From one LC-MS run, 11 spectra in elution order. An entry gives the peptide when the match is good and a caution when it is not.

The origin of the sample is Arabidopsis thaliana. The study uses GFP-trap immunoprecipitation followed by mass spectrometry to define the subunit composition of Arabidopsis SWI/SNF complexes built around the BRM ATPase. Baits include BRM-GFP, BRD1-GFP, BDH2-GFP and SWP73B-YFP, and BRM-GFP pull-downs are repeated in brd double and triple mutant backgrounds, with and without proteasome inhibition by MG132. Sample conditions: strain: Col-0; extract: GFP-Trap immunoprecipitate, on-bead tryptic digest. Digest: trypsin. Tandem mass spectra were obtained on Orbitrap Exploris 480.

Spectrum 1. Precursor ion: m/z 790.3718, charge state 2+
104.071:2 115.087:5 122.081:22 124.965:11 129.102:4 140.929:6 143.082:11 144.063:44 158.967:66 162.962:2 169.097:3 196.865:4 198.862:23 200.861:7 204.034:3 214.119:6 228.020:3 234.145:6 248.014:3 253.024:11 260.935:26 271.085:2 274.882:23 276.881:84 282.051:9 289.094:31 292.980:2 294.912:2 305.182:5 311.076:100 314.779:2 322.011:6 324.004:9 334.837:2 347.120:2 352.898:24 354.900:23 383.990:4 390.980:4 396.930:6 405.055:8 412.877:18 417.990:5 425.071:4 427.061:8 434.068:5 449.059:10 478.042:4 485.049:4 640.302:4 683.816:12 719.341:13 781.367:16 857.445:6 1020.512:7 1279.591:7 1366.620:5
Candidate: AAASGSDYHTGEKASK
Estimated probability: 90%
Ions assigned:
y2	234.145
y3	305.182
y8	857.445
y9	1020.512
y12	1279.591
y12^2	640.302
y13	1366.620
y13^2	683.816
y14^2	719.341
b2	143.082
b3	214.119
y1-H2O	129.102
a2	115.087
p-H2O^2	781.367

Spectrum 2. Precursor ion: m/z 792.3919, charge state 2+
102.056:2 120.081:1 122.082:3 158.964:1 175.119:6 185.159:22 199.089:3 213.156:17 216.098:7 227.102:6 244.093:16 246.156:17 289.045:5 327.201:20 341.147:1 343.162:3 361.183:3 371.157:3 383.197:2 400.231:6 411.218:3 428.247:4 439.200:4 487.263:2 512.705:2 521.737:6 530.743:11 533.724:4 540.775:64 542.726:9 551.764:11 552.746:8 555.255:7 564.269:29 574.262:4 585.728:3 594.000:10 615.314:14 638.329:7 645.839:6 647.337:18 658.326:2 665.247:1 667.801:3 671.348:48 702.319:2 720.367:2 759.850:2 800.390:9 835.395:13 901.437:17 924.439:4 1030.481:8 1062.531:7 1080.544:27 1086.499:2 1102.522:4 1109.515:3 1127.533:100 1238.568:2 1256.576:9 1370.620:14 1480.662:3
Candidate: LVNEPETEPSSPQR isolated at M+1
Estimated probability: 99%
Ions assigned:
y1	175.119
y3	400.231
y4	487.263
y6	671.348
y7	800.390
y8	901.437
y9	1030.481
y10	1127.533
y10^2	564.269
y11	1256.576
y12	1370.620
b3	327.201
y10-H2O	1109.515
y11-H2O	1238.568
internal NE-CO	216.098
internal EP	227.102
internal NE	244.093
internal NEP	341.147
internal VNE	343.162
imm(E)	102.056

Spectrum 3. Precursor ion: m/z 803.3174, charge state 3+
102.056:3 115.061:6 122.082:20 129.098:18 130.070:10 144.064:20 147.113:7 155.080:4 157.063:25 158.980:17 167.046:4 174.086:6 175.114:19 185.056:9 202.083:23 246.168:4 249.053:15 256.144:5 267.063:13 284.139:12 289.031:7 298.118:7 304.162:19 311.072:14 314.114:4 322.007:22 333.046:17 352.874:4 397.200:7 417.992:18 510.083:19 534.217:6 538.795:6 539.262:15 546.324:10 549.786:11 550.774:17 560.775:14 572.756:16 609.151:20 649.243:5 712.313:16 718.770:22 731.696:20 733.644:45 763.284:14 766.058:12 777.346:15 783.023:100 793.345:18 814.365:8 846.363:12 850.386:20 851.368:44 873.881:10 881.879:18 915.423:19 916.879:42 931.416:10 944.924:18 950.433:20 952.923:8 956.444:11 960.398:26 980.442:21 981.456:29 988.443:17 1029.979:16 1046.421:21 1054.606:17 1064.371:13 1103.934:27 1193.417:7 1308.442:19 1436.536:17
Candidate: SNDGDSPWIKDEGEDNDDDER
Estimated probability: 99%
Ions assigned:
y2	304.162
y4	534.217
y5	649.243
y6	763.284
y9	1064.371
y10	1193.417
y11	1308.442
y12	1436.536
y12^2	718.770
y15^2	916.879
y16^2	960.398
y18^2	1046.421
y19^2	1103.934
b2	202.083
b2-NH3	185.056
a2	174.086
imm(E)	102.056

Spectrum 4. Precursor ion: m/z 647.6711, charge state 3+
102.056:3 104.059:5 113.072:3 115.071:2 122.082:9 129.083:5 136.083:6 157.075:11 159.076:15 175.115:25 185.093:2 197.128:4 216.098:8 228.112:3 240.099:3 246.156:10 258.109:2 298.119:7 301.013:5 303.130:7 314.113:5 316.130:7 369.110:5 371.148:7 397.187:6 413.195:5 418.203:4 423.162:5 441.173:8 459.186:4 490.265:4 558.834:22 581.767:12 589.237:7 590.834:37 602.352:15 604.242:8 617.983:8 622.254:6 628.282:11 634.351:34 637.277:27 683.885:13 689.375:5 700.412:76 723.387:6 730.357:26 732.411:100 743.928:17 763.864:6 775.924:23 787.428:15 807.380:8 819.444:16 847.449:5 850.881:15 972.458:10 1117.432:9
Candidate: TGGSSSPVSPPPAM(+15.99)IGRGLR isolated at M+1
Estimated probability: 85%
Ions assigned:
y11^2	590.834
y12^2	634.351
y13^2	683.885
y14^2	732.411
y15^2	775.924
y16^2	819.444
b2	159.076
b3	216.098
b4	303.130
y11-CH4SO^2	558.834
y12-CH4SO^2	602.352
y14-CH4SO^2	700.412
y15-CH4SO^2	743.928
b6-H2O	459.186

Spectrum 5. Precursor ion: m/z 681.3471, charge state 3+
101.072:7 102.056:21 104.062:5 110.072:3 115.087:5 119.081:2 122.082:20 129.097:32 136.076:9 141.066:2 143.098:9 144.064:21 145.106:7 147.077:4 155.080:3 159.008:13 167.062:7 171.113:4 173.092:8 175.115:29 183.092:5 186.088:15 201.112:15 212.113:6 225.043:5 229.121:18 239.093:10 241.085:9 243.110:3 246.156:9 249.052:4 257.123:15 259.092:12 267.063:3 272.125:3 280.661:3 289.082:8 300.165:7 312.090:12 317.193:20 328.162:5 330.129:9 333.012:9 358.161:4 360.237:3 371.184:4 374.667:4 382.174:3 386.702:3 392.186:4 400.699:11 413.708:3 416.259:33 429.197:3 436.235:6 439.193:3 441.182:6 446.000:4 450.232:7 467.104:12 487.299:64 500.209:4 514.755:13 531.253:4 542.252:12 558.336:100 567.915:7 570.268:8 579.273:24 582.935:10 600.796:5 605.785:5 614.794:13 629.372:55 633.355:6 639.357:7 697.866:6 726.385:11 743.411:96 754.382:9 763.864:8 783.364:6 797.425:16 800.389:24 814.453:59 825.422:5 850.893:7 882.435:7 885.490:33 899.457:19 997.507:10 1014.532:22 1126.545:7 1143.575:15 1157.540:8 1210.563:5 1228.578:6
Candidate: ATKNQQEVEEAANAAAVAAR
Estimated probability: 99%
Ions assigned:
y2	246.156
y3	317.193
y4	416.259
y5	487.299
y6	558.336
y7	629.372
y8	743.411
y9	814.453
y10	885.490
y11	1014.532
y12	1143.575
b2	173.092
b7	800.389
b7^2	400.699
b8	899.457
b8^2	450.232
b9^2	514.755
b10	1157.540
b10^2	579.273
b11	1228.578
b11^2	614.794
y3-NH3	300.165
y8-NH3	726.385
y9-NH3	797.425
y11-NH3	997.507
y12-NH3	1126.545
b2-H2O	155.080
b7-NH3	783.364
b7-NH3^2	392.186
b8-NH3	882.435
b10-H2O^2	570.268
b11-H2O	1210.563
b11-H2O^2	605.785
internal AV	171.113
internal AN	186.088
internal NQ	243.110
internal QQ	257.123
internal EE	259.092
internal EAA	272.125
internal AANA	328.162
internal EEA	330.129
internal EVE	358.161
internal VEEA	429.197
internal NQQE	500.209
imm(Q)	101.072
imm(E)	102.056

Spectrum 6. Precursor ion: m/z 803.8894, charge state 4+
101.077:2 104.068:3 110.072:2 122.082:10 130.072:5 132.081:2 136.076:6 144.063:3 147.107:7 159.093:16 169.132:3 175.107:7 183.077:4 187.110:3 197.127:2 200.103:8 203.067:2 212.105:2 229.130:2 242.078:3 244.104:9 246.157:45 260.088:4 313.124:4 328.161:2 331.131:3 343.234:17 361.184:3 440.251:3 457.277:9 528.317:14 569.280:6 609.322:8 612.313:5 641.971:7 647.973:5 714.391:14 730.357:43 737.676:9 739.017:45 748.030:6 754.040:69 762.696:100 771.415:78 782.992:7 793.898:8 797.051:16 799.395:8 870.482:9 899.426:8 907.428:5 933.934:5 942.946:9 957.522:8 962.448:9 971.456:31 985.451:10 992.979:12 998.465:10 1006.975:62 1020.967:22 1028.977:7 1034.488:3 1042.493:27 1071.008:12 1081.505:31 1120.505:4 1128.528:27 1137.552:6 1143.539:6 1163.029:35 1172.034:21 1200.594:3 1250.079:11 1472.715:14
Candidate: AQQQRWPNQPTHPNNSGAAGDSVGWANPVK
Estimated probability: 99%
Ions assigned:
y3	343.234
y4	457.277
y5	528.317
y6	714.391
y7	771.415
y8	870.482
y9	957.522
y12	1200.594
b2	200.103
b3	328.161
b9	1137.552
b9^2	569.280
b12	1472.715
b15^2	899.426
b16^2	942.946
b17^2	971.456
b17^3	647.973
b18^2	1006.975
b19^2	1042.493
b20^2	1071.008
b21^2	1128.528
b22^2	1172.034
b24^2	1250.079
y4-NH3	440.251
b2-NH3	183.077
b16-H2O^2	933.934
b18-NH3^2	998.465
b22-H2O^2	1163.029
internal PV-CO	169.132
internal PV	197.127
internal DS	203.067
internal PN	212.105
internal GDS-H2O	242.078
internal GDS	260.088
imm(H)	110.072
imm(W)	159.093

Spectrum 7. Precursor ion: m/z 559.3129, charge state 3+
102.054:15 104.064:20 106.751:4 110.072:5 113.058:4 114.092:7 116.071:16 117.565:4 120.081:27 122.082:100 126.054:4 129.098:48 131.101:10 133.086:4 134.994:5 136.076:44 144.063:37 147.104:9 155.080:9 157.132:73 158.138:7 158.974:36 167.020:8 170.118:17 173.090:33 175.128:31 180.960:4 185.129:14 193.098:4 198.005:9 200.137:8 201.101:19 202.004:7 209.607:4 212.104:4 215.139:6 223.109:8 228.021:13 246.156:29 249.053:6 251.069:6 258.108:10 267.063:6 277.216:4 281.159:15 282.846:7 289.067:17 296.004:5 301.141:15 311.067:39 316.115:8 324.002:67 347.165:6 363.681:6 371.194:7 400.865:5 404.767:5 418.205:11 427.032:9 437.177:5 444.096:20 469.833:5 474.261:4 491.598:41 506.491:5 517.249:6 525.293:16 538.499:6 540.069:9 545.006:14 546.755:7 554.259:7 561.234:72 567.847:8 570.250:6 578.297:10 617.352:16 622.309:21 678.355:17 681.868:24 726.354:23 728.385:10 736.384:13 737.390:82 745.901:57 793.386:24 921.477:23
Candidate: AIQELAKKDFENLR isolated at M+1
Estimated probability: 99%
Ions assigned:
y5	678.355
y6	793.386
y7	921.477
y8^2	525.293
y10^2	617.352
y11^2	681.868
y12^2	745.901
b2	185.129
y12-NH3^2	737.390
a2	157.132
internal IQE	371.194
imm(E)	102.054
imm(F)	120.081

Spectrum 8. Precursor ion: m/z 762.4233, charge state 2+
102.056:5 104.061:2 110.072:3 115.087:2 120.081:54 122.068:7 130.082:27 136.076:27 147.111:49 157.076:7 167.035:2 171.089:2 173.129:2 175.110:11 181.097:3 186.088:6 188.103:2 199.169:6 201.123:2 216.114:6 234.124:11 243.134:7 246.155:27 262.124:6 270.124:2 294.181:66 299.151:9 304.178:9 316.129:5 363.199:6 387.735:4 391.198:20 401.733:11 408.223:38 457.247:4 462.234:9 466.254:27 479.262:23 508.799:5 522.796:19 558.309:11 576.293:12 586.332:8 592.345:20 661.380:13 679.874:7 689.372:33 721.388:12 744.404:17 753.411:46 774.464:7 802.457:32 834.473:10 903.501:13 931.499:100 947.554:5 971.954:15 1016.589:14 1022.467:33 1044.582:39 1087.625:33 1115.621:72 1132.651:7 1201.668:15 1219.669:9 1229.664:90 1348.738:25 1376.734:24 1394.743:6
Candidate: FRGSQILELANFK isolated at M+1
Estimated probability: 99%
Ions assigned:
y1	147.111
y2	294.181
y3	408.223
y4	479.262
y5	592.345
y6	721.388
y7	834.473
y8	947.554
y11	1219.669
b2	304.178
b5	576.293
b6	689.372
b7	802.457
b7^2	401.733
b8	931.499
b8^2	466.254
b9	1044.582
b9^2	522.796
b10	1115.621
b10^2	558.309
b11	1229.664
b12	1376.734
y3-NH3	391.198
y4-NH3	462.234
y11-H2O	1201.668
b8-H2O^2	457.247
a6	661.380
a7	774.464
a8	903.501
a9	1016.589
a10	1087.625
a12	1348.738
p-NH3^2	753.411
internal AN	186.088
internal LE	243.134
imm(E)	102.056
imm(F)	120.081

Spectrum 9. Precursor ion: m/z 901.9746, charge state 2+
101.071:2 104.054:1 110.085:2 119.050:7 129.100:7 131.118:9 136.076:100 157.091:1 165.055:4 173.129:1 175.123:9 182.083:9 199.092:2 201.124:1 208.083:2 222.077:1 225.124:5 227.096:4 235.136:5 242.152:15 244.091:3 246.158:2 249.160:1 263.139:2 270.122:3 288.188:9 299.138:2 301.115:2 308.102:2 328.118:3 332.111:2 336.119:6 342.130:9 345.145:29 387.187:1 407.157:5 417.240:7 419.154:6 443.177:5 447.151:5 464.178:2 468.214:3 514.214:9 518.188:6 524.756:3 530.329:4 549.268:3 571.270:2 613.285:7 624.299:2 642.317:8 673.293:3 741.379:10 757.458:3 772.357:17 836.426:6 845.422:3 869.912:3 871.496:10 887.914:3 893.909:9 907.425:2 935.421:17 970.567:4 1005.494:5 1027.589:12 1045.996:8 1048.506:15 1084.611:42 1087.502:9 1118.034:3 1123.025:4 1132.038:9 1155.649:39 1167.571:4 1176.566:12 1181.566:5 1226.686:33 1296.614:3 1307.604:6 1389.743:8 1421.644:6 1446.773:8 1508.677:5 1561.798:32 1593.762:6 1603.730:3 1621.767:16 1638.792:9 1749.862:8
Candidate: IQN(+0.98)GYAAGGVNNLLELR
Estimated probability: 90%
Ions assigned:
y3	417.240
y4	530.329
y6	757.458
y7	871.496
y8	970.567
y9	1027.589
y10	1084.611
y11	1155.649
y12	1226.686
y13	1389.743
y14	1446.773
y15	1561.798
y16^2	845.422
b2	242.152
y16-H2O^2	836.426
b2-NH3	225.124
internal QN(+0.98)	244.091
internal QN(+0.98)G	301.115
internal N(+0.98)GY	336.119
internal N(+0.98)GYA	407.157
internal QN(+0.98)GY	464.178
imm(Q)	101.071
imm(Y)	136.076

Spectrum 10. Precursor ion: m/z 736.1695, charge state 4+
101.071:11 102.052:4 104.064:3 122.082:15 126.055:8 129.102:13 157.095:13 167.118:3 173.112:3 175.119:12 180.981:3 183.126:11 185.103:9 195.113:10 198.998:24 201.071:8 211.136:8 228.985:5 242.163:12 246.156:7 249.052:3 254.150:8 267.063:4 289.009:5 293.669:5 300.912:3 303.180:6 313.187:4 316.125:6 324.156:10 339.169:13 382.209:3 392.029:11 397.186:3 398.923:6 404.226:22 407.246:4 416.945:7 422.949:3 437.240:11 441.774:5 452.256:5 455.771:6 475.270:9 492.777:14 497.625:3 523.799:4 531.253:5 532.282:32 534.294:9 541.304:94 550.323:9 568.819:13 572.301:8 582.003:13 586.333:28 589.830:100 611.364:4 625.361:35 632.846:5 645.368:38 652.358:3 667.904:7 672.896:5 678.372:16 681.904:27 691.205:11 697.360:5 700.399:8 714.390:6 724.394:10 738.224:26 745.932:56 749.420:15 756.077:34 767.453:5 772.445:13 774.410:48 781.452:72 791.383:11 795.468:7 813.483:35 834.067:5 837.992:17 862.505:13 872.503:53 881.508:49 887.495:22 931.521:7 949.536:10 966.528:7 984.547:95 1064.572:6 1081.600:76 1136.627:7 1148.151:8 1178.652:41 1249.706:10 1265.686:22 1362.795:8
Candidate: LKKGEGSLPPELLQAISPPPLELQTQR isolated at M+2
Estimated probability: 99%
Ions assigned:
y1	175.119
y2	303.180
y3	404.226
y4	532.282
y5	645.368
y6	774.410
y7	887.495
y8	984.547
y8^2	492.777
y9	1081.600
y9^2	541.304
y10	1178.652
y10^2	589.830
y11	1265.686
b7	700.399
b8	813.483
b8^2	407.246
b9^2	455.771
b11	1136.627
b11^2	568.819
b12	1249.706
b12^2	625.361
b13	1362.795
b13^2	681.904
b14^2	745.932
b14^3	497.625
b15^2	781.452
b16^2	837.992
b17^2	881.508
b22^2	1148.151
y8-H2O	966.528
y9-NH3	1064.572
b8-H2O	795.468
b13-H2O^2	672.896
b15-H2O^2	772.445
b17-H2O^2	872.503
internal PP-CO	167.118
internal PP	195.113
internal LQA	313.187
internal PPE	324.156
internal LPPE	437.240
internal PPPLE	534.294
internal PPELL	550.323
imm(Q)	101.071

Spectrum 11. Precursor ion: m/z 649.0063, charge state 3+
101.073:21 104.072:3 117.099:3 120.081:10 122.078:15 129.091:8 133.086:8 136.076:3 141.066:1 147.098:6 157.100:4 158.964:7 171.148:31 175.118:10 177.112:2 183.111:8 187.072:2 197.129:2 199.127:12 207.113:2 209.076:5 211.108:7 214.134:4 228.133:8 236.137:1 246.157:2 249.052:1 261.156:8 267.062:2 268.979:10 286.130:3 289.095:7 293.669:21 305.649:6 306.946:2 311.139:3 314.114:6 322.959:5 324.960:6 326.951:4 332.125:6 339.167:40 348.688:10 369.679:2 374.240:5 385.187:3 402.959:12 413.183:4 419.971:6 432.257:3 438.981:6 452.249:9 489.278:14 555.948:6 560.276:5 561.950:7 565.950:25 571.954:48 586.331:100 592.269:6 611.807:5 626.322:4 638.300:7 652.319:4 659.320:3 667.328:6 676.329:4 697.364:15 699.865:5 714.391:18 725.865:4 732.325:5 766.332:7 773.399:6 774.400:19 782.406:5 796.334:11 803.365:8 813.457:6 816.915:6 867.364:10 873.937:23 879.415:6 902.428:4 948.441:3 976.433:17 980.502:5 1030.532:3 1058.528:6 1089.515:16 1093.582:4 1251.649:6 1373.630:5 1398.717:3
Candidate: no confident match